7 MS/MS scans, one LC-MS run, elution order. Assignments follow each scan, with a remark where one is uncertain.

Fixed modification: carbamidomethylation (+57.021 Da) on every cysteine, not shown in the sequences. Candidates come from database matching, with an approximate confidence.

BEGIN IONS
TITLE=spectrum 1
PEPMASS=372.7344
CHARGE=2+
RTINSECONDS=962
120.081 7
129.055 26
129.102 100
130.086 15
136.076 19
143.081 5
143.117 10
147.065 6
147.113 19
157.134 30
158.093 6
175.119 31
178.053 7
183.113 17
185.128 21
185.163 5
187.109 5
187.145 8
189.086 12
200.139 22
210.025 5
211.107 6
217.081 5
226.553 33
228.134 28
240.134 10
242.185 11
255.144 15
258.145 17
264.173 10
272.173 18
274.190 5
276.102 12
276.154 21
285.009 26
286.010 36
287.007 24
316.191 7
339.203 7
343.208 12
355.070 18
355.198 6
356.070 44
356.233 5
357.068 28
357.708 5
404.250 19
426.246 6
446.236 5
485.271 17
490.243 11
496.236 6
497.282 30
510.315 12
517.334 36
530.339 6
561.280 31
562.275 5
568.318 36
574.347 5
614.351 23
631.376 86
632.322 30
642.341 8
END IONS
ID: LNGITVK
Confidence in the match: about even
Precursor neutral mass: 743.454 Da
Annotated peaks:
m/z 147.113: y1
m/z 517.334: y5
m/z 631.376: y6
m/z 316.191: y6++
m/z 228.134: b2
m/z 129.102: y1-H2O
m/z 130.086: y1-NH3
m/z 614.351: y6-NH3
m/z 211.107: b2-NH3
m/z 200.139: a2

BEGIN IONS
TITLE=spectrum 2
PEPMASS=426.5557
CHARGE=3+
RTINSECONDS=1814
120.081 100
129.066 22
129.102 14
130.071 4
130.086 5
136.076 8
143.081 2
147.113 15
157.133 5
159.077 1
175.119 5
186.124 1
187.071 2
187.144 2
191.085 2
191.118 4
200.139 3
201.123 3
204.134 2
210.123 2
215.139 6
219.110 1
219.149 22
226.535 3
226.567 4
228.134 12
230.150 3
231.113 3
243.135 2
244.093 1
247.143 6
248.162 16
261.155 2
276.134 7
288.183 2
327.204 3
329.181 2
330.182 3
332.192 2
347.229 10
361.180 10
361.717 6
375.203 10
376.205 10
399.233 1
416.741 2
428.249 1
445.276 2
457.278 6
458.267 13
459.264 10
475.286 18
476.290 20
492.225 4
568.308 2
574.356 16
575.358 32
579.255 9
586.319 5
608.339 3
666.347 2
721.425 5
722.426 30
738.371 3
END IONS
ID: KTIGEGLSMGER
Confidence in the match: highly likely
Modified residues: none
Theoretical neutral mass: 1276.6445 Da
Backbone bonds with an ion: 6 of 11
Species: Fervidobacterium pennivorans
Precursor neutral mass: 1276.645 Da
Annotated peaks:
m/z 175.119: y1
m/z 361.180: y3
m/z 492.225: y4
m/z 579.255: y5
m/z 230.150: b2
m/z 586.319: b6
m/z 568.308: b6-H2O

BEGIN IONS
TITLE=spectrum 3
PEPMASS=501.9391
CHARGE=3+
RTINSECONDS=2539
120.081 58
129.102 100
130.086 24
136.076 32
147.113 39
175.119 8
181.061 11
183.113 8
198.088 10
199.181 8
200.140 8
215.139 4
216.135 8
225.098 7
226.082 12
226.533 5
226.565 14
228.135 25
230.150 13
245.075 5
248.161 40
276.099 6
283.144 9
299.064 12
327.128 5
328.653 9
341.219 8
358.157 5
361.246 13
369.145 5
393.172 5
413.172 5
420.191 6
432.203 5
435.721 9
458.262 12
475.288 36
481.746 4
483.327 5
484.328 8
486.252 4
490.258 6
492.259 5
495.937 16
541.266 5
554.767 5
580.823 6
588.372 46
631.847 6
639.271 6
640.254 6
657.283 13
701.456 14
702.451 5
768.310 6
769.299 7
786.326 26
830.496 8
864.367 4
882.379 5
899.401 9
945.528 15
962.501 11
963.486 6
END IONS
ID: QNTSKDELLNLTK
Confidence in the match: almost certain
Modified residues: none
Theoretical neutral mass: 1502.7940 Da
Backbone bonds with an ion: 8 of 12
Species: Fervidobacterium pennivorans
Precursor neutral mass: 1502.795 Da
Annotated peaks:
m/z 147.113: y1
m/z 248.161: y2
m/z 361.246: y3
m/z 475.288: y4
m/z 588.372: y5
m/z 701.456: y6
m/z 830.496: y7
m/z 945.528: y8
m/z 129.102: y1-H2O
m/z 130.086: y1-NH3
m/z 230.150: y2-H2O
m/z 458.262: y4-NH3
m/z 225.098: b2-H2O
m/z 226.082: b2-NH3
m/z 327.128: b3-NH3
m/z 657.283: b6-NH3
m/z 328.653: b6-H2O++
m/z 786.326: b7-NH3
m/z 393.172: b7-H2O++
m/z 495.937: precursor-H2O+++
m/z 200.140: int. LN-CO
m/z 215.139: int. LT
m/z 216.135: int. SK
m/z 228.135: int. LN
m/z 245.075: int. DE
m/z 341.219: int. LLN

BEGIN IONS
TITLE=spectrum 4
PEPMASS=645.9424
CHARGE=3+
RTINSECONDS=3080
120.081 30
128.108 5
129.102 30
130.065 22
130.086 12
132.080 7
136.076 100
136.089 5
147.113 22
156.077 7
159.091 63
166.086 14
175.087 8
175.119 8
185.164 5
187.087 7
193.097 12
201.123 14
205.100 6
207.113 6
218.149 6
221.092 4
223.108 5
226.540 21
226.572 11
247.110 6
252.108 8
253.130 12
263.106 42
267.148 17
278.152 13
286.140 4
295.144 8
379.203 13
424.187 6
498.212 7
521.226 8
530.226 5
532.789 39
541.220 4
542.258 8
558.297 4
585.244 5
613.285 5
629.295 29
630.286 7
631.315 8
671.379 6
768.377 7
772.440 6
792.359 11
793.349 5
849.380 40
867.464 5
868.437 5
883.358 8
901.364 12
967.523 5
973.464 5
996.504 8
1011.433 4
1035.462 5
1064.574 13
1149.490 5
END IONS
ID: VM[Dioxidation]NHSWGGWGYSYTMK
Confidence in the match: more likely than not
Other possibilities: VMNHSW[Dioxidation]GGWGYSYTMK [less likely]
Same sequence; the site is what is uncertain.
Precursor neutral mass: 1934.805 Da
Annotated peaks for the leading candidate:
m/z 147.113: y1
m/z 278.152: y2
m/z 379.203: y3
m/z 542.258: y4
m/z 629.295: y5
m/z 792.359: y6
m/z 849.380: y7
m/z 1035.462: y8
m/z 1149.490: y10
m/z 263.106: b2
m/z 901.364: b8
m/z 129.102: y1-H2O
m/z 130.086: y1-NH3
m/z 883.358: b8-H2O
m/z 193.097: int. GY-CO
m/z 221.092: int. GY
m/z 252.108: int. NH
m/z 136.076: Imm-Y
m/z 159.091: Imm-W

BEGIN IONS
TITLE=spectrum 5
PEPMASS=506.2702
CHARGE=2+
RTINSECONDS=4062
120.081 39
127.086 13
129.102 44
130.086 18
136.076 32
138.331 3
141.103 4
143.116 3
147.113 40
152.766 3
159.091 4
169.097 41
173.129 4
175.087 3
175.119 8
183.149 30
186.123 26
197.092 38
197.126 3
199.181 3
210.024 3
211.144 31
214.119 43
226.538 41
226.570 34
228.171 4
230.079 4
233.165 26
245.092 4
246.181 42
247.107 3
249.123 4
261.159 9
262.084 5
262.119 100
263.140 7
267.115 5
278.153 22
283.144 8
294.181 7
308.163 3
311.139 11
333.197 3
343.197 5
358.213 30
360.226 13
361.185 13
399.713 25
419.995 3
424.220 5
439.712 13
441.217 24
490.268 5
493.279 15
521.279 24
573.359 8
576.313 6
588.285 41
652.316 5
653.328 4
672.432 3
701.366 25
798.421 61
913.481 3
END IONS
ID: VNPLFYMK
Confidence in the match: almost certain
Modified residues: none
Theoretical neutral mass: 1010.5259 Da
Backbone bonds with an ion: 6 of 7
Species: Fervidobacterium pennivorans
Precursor neutral mass: 1010.526 Da
Annotated peaks:
m/z 147.113: y1
m/z 278.153: y2
m/z 441.217: y3
m/z 588.285: y4
m/z 701.366: y5
m/z 798.421: y6
m/z 399.713: y6++
m/z 214.119: b2
m/z 129.102: y1-H2O
m/z 130.086: y1-NH3
m/z 197.092: b2-NH3
m/z 186.123: a2
m/z 358.213: int. PLF
m/z 424.220: int. LFY
m/z 521.279: int. PLFY
m/z 652.316: int. PLFYM
m/z 120.081: Imm-F
m/z 136.076: Imm-Y

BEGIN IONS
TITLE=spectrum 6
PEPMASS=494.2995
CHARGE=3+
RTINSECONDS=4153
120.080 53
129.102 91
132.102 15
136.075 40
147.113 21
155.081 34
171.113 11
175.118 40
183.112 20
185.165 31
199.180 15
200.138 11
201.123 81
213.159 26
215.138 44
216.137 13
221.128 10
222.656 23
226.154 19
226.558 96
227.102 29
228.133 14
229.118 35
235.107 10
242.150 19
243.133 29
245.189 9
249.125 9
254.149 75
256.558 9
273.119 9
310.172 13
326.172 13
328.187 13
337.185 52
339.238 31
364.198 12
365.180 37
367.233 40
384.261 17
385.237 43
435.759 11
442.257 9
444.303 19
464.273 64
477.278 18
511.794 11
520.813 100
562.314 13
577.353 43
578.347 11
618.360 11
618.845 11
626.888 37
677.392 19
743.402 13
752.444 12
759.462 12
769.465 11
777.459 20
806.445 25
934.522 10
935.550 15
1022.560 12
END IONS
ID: EVVIIGTPIDLRR
Confidence in the match: almost certain
Modified residues: none
Theoretical neutral mass: 1479.8773 Da
Backbone bonds with an ion: 8 of 12
Species: Fervidobacterium pennivorans
Precursor neutral mass: 1479.877 Da
Annotated peaks:
m/z 175.118: y1
m/z 444.303: y3
m/z 222.656: y3++
m/z 769.465: y6
m/z 385.237: y6++
m/z 435.759: y7++
m/z 464.273: y8++
m/z 520.813: y9++
m/z 577.353: y10++
m/z 626.888: y11++
m/z 229.118: b2
m/z 328.187: b3
m/z 752.444: y6-NH3
m/z 310.172: b3-H2O
m/z 201.123: a2
m/z 326.172: int. PID

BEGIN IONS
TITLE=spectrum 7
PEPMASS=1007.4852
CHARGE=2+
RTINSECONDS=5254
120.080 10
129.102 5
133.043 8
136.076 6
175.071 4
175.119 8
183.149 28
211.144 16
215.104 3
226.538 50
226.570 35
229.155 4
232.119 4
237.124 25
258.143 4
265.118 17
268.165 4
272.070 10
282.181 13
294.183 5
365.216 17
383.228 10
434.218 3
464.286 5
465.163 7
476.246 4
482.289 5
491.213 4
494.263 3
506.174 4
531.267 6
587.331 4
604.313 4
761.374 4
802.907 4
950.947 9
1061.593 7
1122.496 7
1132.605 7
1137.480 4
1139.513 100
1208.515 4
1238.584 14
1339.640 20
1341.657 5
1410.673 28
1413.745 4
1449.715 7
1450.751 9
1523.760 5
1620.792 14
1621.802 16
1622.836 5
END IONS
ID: TYEPIATVPNTYYYYR
Confidence in the match: almost certain
Modified residues: none
Theoretical neutral mass: 2012.9520 Da
Backbone bonds with an ion: 8 of 15
Species: Fervidobacterium pennivorans
Precursor neutral mass: 2012.956 Da
Annotated peaks:
m/z 175.119: y1
m/z 1139.513: y8
m/z 1238.584: y9
m/z 1339.640: y10
m/z 1410.673: y11
m/z 1523.760: y12
m/z 1620.792: y13
m/z 265.118: b2
m/z 491.213: b4
m/z 1122.496: y8-NH3
m/z 237.124: a2
m/z 183.149: int. PI-CO
m/z 211.144: int. PI
m/z 282.181: int. PIA
m/z 383.228: int. PIAT
m/z 136.076: Imm-Y
m/z 1621.802: y13 M+1

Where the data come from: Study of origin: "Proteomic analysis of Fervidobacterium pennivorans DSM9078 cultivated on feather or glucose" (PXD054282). Sampled organism(s): Fervidobacterium pennivorans DSM 9078. The protein sample was treated with trypsin for digestion. Measurements were performed with Orbitrap Exploris 480 as the instrument.